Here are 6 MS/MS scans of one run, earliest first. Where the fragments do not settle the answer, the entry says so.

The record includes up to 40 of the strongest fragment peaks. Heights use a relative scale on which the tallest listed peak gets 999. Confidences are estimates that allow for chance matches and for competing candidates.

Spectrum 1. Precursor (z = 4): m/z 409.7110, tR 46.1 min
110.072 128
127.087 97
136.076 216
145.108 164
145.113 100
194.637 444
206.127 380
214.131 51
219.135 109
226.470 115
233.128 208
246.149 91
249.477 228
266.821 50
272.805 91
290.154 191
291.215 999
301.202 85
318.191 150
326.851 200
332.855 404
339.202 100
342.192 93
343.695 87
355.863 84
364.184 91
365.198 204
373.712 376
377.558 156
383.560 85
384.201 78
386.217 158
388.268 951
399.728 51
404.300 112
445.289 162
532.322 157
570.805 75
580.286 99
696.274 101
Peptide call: [+144.1021]-GRYRS[+79.9663]PYSGPK[+144.1021]
How sure: 0.98
Elemental formula: C64[13C]6H111N20[15N]2O21P | Calculated monoisotopic mass: 1634.8174 Da | Matched intensity: 48% | Protein match: RNA-binding protein 39 (Rbm39, Q8VH51) | Precursor neutral mass: 1634.815 Da
Peak assignments:
110.072 128 = none
127.087 97 = none
136.076 216 = immonium Y
145.108 164 = tag ion
145.113 100 = none
194.637 444 = y2 2+
206.127 380 = none
214.131 51 = none
219.135 109 = none
226.470 115 = b4 3+
233.128 208 = none
246.149 91 = none
249.477 228 = none
266.821 50 = none
272.805 91 = none
290.154 191 = none
291.215 999 = y1
301.202 85 = none
318.191 150 = none
326.851 200 = none
332.855 404 = none
339.202 100 = b4 2+
342.192 93 = none
343.695 87 = none
355.863 84 = none
364.184 91 = none
365.198 204 = none
373.712 376 = b5-H3PO4 2+
377.558 156 = none
383.560 85 = none
384.201 78 = none
386.217 158 = none
388.268 951 = y2
399.728 51 = none
404.300 112 = none
445.289 162 = y3
532.322 157 = y4
570.805 75 = none
580.286 99 = none
696.274 101 = none

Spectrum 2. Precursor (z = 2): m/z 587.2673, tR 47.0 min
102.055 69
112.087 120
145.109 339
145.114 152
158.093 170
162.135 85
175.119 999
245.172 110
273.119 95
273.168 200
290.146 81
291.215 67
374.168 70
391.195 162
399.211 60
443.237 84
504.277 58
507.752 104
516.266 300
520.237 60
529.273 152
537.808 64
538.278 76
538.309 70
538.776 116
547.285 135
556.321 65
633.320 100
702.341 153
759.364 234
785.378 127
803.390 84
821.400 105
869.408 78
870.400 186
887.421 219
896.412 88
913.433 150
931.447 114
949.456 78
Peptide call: [+144.1021]-QTS[+79.9663]IETDR
How sure: 0.95
Close rivals: [+144.1021]-QT[+79.9663]SIETDR, probability 0.05
The peaks do not settle the modification site.
Elemental formula: C41[13C]3H77N13[15N]O21P | Calculated monoisotopic mass: 1172.5196 Da | Matched intensity: 53% | Protein match: Rab5 GDP/GTP exchange factor (Rabgef1, Q9JM13) | Precursor neutral mass: 1172.520 Da
Peak assignments for the first candidate:
102.055 69 = immonium E
112.087 120 = immonium R-NH3
145.109 339 = tag ion
145.114 152 = none
158.093 170 = y1-NH3
162.135 85 = none
175.119 999 = y1
245.172 110 = a1
273.119 95 = y2-NH3
273.168 200 = b1
290.146 81 = y2
291.215 67 = none
374.168 70 = y3-NH3
391.195 162 = y3
399.211 60 = none
443.237 84 = b3-H3PO4
504.277 58 = none
507.752 104 = none
516.266 300 = none
520.237 60 = y4
529.273 152 = none
537.808 64 = none
538.278 76 = p-H3PO4 2+
538.309 70 = none
538.776 116 = none
547.285 135 = none
556.321 65 = b4-H3PO4
633.320 100 = y5
702.341 153 = y6-H3PO4
759.364 234 = none
785.378 127 = none
803.390 84 = y7-H3PO4
821.400 105 = none
869.408 78 = none
870.400 186 = none
887.421 219 = none
896.412 88 = none
913.433 150 = none
931.447 114 = none
949.456 78 = none

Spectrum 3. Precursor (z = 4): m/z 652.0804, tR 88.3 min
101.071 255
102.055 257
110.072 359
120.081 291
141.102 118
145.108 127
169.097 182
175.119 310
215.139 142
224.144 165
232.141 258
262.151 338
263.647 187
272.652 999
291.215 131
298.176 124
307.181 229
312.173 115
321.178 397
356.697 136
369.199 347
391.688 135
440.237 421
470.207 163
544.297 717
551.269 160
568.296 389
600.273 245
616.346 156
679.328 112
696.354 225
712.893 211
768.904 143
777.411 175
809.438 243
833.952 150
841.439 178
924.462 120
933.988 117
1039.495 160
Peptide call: [+144.1021]-RSSS[+79.9663]PAELELK[+144.1021]DDLQQAHGR
How sure: 0.90
Close rivals: [+144.1021]-RSS[+79.9663]SPAELELK[+144.1021]DDLQQAHGR, probability 0.05
The peaks do not settle the modification site.
Elemental formula: C100[13C]6H178N33[15N]2O39P | Calculated monoisotopic mass: 2604.2901 Da | Matched intensity: 76% | Protein match: Ral GTPase-activating protein subunit alpha-2 (Ralgapa2, A3KGS3) | Precursor neutral mass: 2604.292 Da
Peak assignments for the first candidate:
101.071 255 = immonium Q
102.055 257 = immonium E
110.072 359 = immonium H
120.081 291 = none
141.102 118 = int(PA-CO)
145.108 127 = tag ion
169.097 182 = int(PA)
175.119 310 = y1
215.139 142 = none
224.144 165 = none
232.141 258 = y2
262.151 338 = none
263.647 187 = none
272.652 999 = b4-H3PO4 2+
291.215 131 = none
298.176 124 = none
307.181 229 = none
312.173 115 = none
321.178 397 = b5-H3PO4 2+
356.697 136 = b6-H3PO4 2+
369.199 347 = y3
391.688 135 = none
440.237 421 = y4
470.207 163 = b7 2+
544.297 717 = b4-H3PO4
551.269 160 = y5-NH3
568.296 389 = y5
600.273 245 = none
616.346 156 = int(LK[+144.1021]DD)
679.328 112 = y6-NH3
696.354 225 = y6
712.893 211 = y11 2+
768.904 143 = y12-NH3 2+
777.411 175 = y12 2+
809.438 243 = y7
833.952 150 = y13 2+
841.439 178 = none
924.462 120 = y8
933.988 117 = y15 2+
1039.495 160 = y9

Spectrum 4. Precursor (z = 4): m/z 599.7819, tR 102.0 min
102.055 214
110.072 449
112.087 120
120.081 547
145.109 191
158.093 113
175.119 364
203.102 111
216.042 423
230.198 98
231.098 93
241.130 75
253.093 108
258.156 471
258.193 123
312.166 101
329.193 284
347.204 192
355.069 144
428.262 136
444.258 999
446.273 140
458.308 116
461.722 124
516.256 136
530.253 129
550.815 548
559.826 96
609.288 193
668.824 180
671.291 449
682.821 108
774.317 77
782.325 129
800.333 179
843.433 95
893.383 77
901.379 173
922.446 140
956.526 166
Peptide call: [+144.1021]-IADPEHDHTGFLTEY[+79.9663]VATR
How sure: 0.60
Close rivals: [+144.1021]-IADPEHDHTGFLTEYVAT[+79.9663]R, probability 0.30; [+144.1021]-IADPEHDHTGFLT[+79.9663]EYVATR, probability 0.05
The peaks do not settle the modification site.
Protein match: Mitogen-activated protein kinase 3 (Mapk3, Q63844) | Precursor neutral mass: 2395.098 Da
Peak assignments for the first candidate:
102.055 214 = immonium E
110.072 449 = immonium H
112.087 120 = immonium R-NH3
120.081 547 = immonium F
145.109 191 = tag ion
158.093 113 = y1-NH3
175.119 364 = y1
203.102 111 = int(TE-CO)
216.042 423 = immonium Y(ph)
230.198 98 = a1
231.098 93 = int(TE)
241.130 75 = none
253.093 108 = int(HD)
258.156 471 = y2-H2O
258.193 123 = b1
312.166 101 = none
329.193 284 = y3-H2O
347.204 192 = y3
355.069 144 = none
428.262 136 = y4-H2O
444.258 999 = b3
446.273 140 = y4
458.308 116 = none
461.722 124 = b7 2+
516.256 136 = none
530.253 129 = b8 2+
550.815 548 = none
559.826 96 = none
609.288 193 = b10 2+
668.824 180 = none
671.291 449 = y5-H2O
682.821 108 = b11 2+
774.317 77 = none
782.325 129 = none
800.333 179 = y6-H2O
843.433 95 = none
893.383 77 = none
901.379 173 = y7-H2O
922.446 140 = b7
956.526 166 = none

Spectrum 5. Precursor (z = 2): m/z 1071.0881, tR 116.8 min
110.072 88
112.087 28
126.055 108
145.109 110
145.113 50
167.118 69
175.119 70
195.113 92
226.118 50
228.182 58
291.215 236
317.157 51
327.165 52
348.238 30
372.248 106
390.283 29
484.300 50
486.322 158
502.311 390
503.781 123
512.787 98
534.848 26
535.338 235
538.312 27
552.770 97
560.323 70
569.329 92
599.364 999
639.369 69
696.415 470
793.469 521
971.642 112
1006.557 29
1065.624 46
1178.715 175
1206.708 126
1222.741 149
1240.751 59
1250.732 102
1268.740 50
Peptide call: [+144.1021]-ARPTSAGGLS[+79.9663]LLPPPPGGK[+144.1021]
How sure: 0.45
Close rivals: [+144.1021]-ARPTS[+79.9663]AGGLSLLPPPPGGK[+144.1021], probability 0.35; [+144.1021]-ARPT[+79.9663]SAGGLSLLPPPPGGK[+144.1021], probability 0.20
The peaks do not settle the modification site.
Protein match: Adaptin ear-binding coat-associated protein 2 (Necap2, Q9D1J1) | Precursor neutral mass: 2140.162 Da
Peak assignments for the first candidate:
110.072 88 = none
112.087 28 = immonium R-NH3
126.055 108 = none
145.109 110 = tag ion
145.113 50 = none
167.118 69 = int(PP-CO)
175.119 70 = none
195.113 92 = int(PP)
226.118 50 = none
228.182 58 = none
291.215 236 = y1
317.157 51 = none
327.165 52 = none
348.238 30 = y2
372.248 106 = b2
390.283 29 = none
484.300 50 = y4-H2O
486.322 158 = none
502.311 390 = y4
503.781 123 = none
512.787 98 = b10-H3PO4 2+
534.848 26 = none
535.338 235 = none
538.312 27 = none
552.770 97 = b10-H2O 2+
560.323 70 = none
569.329 92 = b11-H3PO4 2+
599.364 999 = y5
639.369 69 = b5-H2O
696.415 470 = y6
793.469 521 = y7
971.642 112 = none
1006.557 29 = none
1065.624 46 = none
1178.715 175 = none
1206.708 126 = none
1222.741 149 = none
1240.751 59 = none
1250.732 102 = b12-H3PO4
1268.740 50 = none

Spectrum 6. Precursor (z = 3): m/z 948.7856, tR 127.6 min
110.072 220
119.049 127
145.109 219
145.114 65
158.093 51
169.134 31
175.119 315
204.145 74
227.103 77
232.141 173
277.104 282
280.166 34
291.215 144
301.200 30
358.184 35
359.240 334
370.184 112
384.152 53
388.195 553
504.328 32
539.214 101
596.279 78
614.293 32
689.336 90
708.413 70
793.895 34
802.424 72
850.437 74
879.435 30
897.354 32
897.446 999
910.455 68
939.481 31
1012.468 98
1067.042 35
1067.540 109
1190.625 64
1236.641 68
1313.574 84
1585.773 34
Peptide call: [+144.1021]-SSS[+79.9663]PEPVTHLK[+144.1021]WDDPYYDIAR
How sure: 0.80
Close rivals: [+144.1021]-SS[+79.9663]SPEPVTHLK[+144.1021]WDDPYYDIAR, probability 0.05
The peaks do not settle the modification site.
Protein match: Rho GTPase-activating protein 1 (Arhgap1, Q5FWK3) | Precursor neutral mass: 2843.335 Da
Peak assignments for the first candidate:
110.072 220 = immonium H
119.049 127 = none
145.109 219 = tag ion
145.114 65 = none
158.093 51 = y1-NH3
169.134 31 = none
175.119 315 = y1
204.145 74 = a1
227.103 77 = int(PE)
232.141 173 = b1
277.104 282 = none
280.166 34 = none
291.215 144 = none
301.200 30 = none
358.184 35 = none
359.240 334 = y3
370.184 112 = none
384.152 53 = none
388.195 553 = b3-H3PO4
504.328 32 = none
539.214 101 = int(DPYY)
596.279 78 = none
614.293 32 = b5-H3PO4
689.336 90 = int(K[+144.1021]WDD)
708.413 70 = none
793.895 34 = none
802.424 72 = none
850.437 74 = b12-H2O 2+
879.435 30 = y7-H2O
897.354 32 = none
897.446 999 = y7
910.455 68 = none
939.481 31 = none
1012.468 98 = y8
1067.042 35 = y16 2+
1067.540 109 = none
1190.625 64 = none
1236.641 68 = none
1313.574 84 = y10
1585.773 34 = y11

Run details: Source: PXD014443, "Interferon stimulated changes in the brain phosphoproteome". Sample source (organism): Mus musculus. Urea/thiourea lysis, reduction/alkylation, trypsin digestion, 4-plex iTRAQ labelling, phosphopeptide enrichment into single, multi and non-phosphorylated pools, offline HILIC fractionation (10 fractions), DDA on Q Exactive Plus. Proteolysis was carried out with trypsin.